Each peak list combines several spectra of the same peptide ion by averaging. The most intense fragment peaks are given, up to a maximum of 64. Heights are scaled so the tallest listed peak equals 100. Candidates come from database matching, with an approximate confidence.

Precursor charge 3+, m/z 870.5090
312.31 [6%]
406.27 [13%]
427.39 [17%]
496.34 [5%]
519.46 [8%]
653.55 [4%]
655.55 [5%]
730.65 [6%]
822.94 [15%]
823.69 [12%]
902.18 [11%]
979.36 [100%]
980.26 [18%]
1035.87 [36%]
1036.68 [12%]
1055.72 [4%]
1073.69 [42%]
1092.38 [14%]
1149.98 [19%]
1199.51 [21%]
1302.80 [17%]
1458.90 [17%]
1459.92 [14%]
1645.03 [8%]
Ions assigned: 406.27 = y4 | 519.46 = y5 | 1073.69 = y10 | 1302.80 = y12 | 1458.90 = y14 | 1645.03 = y16 | 822.94 = y16^2 | 979.36 = y20^2 | 1035.87 = y21^2 | 1092.38 = y22^2 | 1149.98 = y23^2 | 1199.51 = y24^2 | 312.31 = b3 | 427.39 = b4 | 653.55 = b6 | 1055.72 = y10-18 | 1459.92 = y14 M+1
Match: LVVDLLGVGVSVGVTKPTENILTASK
Match probability: 90%
Formula: C117H205N29O37; Bonds covered: 11 of 25

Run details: Sample origin: Zea mays. Fragmentation | HCD. Expect fragment mass errors of up to 0.5 m/z.